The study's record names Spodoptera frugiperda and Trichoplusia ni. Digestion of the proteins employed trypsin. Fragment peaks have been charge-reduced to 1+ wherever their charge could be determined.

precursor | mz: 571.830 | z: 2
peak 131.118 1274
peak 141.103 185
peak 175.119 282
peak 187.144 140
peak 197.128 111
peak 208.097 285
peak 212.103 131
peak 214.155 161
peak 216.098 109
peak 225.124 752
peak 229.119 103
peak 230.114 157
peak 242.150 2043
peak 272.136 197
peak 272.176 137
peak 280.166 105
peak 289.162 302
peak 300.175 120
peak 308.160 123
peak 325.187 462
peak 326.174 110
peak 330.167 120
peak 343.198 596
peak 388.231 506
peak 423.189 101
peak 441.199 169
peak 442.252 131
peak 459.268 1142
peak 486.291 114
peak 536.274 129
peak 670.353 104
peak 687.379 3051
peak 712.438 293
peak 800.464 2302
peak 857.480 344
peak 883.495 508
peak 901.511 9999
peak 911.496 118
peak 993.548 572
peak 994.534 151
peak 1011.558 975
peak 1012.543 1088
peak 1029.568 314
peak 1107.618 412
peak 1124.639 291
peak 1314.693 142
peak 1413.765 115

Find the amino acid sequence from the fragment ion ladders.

A precursor at m/z 571.830 with charge 2+ means a neutral mass of 1141.645 Da.

y ladder, read from the C-terminal end, beginning with water plus a proton (19.018):
y1 175.119: +156.101 = R
y2 289.162: +114.043 = N
y3 388.231: +99.069 = V
y4 459.268: +71.037 = A
y6 687.379: +228.111 = possibly D + L/I, or E + V, or M + P
y7 800.464: +113.085 = L/I
y8 901.511: +101.047 = T
y9 1029.568: +128.057 = Q
Last y -> MH+ (whole peptide): 113.08 = L/I

b series | from N-terminus | start H+ (1.007):
b2 242.150: +241.143 = possibly L/I + Q
b3 343.198: +101.048 = T

These singly charged ions give only part of the sequence: LQTL<228.111>AVNR. L = Leu or Ile.

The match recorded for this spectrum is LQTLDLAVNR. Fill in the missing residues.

228.111 = DL (calculated 228.111)
Whole peptide: calculated 1141.646 Da, measured 1141.645.

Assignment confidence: 0.99
Peak annotations: 175.119 = y1, 212.103 = int QT-18, 214.155 = a2, 225.124 = b2-17, 229.119 = int LD, 230.114 = int QT, 242.150 = b2, 272.136 = y2-17, 289.162 = y2, 325.187 = b3-18, 326.174 = b3-17, 330.167 = int TLD, 343.198 = b3, 388.231 = y3, 442.252 = y8-18^2, 459.268 = y4, 670.353 = y6-17, 687.379 = y6, 800.464 = y7, 883.495 = y8-18, 901.511 = y8, 1011.558 = y9-18, 1012.543 = y9-17, 1029.568 = y9